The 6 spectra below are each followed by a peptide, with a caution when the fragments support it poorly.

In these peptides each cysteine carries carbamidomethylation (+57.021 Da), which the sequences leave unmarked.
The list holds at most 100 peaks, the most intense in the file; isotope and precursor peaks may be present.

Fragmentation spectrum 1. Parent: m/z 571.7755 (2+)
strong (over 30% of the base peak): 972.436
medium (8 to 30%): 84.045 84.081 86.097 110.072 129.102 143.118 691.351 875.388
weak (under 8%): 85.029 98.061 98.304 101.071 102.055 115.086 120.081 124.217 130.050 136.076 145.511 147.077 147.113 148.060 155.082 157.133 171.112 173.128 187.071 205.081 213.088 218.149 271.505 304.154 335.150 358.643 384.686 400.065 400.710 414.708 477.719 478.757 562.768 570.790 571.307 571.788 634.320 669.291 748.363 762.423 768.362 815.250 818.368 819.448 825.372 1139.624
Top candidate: GIPGEGRGDVGE, probability 0.99
Modified residues: none | Peptide ends: one end was not made by the enzyme
Peak identities:
m/z 148.060: y1
m/z 205.081: y2
m/z 304.154: y3
m/z 818.368: y8
m/z 875.388: y9
m/z 972.436: y10
m/z 171.112: b2
m/z 130.050: y1-H2O
m/z 187.071: y2-H2O
m/z 477.719: y10-H2O^2
m/z 143.118: a2
m/z 562.768: precursor-H2O^2
m/z 155.082: PG internal
m/z 84.045: imm(E-H2O)
m/z 86.097: imm(L/I)
m/z 102.055: imm(E)

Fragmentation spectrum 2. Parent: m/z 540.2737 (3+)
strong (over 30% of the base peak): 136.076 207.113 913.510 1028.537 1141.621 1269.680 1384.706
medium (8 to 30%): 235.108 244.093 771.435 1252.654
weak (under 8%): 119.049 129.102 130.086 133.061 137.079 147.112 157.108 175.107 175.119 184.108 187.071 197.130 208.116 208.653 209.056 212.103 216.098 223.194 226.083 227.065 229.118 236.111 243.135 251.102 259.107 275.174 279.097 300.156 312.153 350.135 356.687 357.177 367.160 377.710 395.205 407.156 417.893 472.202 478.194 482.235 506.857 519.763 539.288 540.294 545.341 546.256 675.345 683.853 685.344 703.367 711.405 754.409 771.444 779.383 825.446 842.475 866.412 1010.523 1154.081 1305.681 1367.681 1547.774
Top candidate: no confident match

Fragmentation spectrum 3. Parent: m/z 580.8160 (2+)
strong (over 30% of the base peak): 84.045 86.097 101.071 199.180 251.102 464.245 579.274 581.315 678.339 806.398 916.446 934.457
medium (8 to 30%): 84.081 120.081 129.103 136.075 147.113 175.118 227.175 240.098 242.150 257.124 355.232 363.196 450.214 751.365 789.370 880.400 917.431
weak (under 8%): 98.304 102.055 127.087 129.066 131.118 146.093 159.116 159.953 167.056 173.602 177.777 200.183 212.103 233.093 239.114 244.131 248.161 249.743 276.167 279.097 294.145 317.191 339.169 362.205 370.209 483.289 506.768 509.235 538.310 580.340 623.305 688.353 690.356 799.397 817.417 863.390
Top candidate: LLQQVDTSTR, probability 0.99
Modified residues: none | Peptide ends: one end was not made by the enzyme
Peak identities:
m/z 175.118: y1
m/z 276.167: y2
m/z 363.196: y3
m/z 464.245: y4
m/z 678.339: y6
m/z 806.398: y7
m/z 934.457: y8
m/z 227.175: b2
m/z 355.232: b3
m/z 483.289: b4
m/z 789.370: y7-NH3
m/z 916.446: y8-H2O
m/z 917.431: y8-NH3
m/z 199.180: a2
m/z 242.150: LQ internal
m/z 257.124: QQ internal
m/z 370.209: LQQ internal
m/z 84.045: imm(Q-NH3)
m/z 86.097: imm(L/I)
m/z 101.071: imm(Q)
m/z 200.183: a2 13C

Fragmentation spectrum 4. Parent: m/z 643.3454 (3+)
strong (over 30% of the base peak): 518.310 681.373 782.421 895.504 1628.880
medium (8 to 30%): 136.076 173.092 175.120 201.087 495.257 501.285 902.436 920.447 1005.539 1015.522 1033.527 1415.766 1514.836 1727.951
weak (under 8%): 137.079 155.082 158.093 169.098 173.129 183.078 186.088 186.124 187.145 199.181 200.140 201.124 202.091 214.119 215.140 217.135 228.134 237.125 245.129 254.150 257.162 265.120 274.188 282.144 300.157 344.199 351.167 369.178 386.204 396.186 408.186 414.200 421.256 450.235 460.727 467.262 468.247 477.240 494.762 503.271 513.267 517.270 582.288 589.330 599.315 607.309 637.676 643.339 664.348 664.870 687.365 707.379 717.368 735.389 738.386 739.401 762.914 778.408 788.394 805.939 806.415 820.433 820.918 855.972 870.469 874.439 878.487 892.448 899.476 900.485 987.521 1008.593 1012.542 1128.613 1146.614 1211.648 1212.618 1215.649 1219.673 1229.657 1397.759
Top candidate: no confident match

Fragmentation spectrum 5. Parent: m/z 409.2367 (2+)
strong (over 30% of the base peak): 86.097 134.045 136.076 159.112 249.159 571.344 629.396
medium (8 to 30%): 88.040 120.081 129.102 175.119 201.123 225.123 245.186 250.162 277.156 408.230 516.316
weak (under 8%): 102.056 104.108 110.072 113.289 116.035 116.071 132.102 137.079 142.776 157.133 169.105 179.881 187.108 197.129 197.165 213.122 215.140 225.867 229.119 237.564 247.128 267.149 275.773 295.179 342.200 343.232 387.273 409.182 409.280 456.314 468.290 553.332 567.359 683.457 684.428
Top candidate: KTLIDDL, probability 0.25 / KTLLDDI, probability 0.25
Peak identities, assuming the first:
m/z 132.102: y1
m/z 247.128: y2
m/z 343.232: b3
m/z 456.314: b4
m/z 571.344: b5
m/z 229.119: y2-H2O
m/z 213.122: b2-NH3
m/z 553.332: b5-H2O
m/z 342.200: LID internal
m/z 86.097: imm(L/I)
m/z 88.040: imm(D)

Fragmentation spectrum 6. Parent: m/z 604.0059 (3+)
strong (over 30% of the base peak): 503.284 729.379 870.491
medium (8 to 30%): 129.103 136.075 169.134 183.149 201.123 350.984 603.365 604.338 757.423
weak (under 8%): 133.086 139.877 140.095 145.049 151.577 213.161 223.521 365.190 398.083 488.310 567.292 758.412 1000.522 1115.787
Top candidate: SKLVDVDLPIPEPTASK with an M+1 precursor, probability 0.90
Modified residues: none
Peak identities:
m/z 503.284: y5
m/z 729.379: y7
m/z 365.190: y7^2
m/z 757.423: b7
m/z 870.491: b8
m/z 129.103: y1-H2O
m/z 213.161: LV internal

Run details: Taxon: Arabidopsis thaliana. Enzyme used for proteolysis: trypsin. Acquisition was done on Q Exactive. Where isotope peaks gave a fragment's charge, it was converted to its singly charged m/z.